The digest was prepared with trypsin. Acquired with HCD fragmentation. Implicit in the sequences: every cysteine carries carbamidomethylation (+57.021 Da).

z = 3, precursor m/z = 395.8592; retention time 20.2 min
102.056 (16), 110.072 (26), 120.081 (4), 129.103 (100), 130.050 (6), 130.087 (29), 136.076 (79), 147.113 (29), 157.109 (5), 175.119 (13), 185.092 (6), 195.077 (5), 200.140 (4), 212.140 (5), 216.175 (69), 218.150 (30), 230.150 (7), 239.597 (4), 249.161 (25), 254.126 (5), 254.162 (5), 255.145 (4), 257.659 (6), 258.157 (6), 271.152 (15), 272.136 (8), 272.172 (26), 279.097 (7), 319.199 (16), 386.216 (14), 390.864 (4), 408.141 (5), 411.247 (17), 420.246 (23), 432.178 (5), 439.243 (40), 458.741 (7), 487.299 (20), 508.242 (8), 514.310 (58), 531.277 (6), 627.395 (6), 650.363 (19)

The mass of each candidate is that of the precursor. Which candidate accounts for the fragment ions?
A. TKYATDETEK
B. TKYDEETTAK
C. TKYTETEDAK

B.

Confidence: firm, 99%
What each peak is: immonium E 102.056 | y1-H2O+ 129.103 | y1-NH3+ 130.087 | immonium Y 136.076 | y1+ 147.113 | y2-H2O+ 200.140 | b2-H2O+ 212.140 | y2+ 218.150 | b2+ 230.150 | y3+ 319.199 | internal YDE 408.141 | y4+ 420.246 | b4+ 508.242 | y5-H2O+ 531.277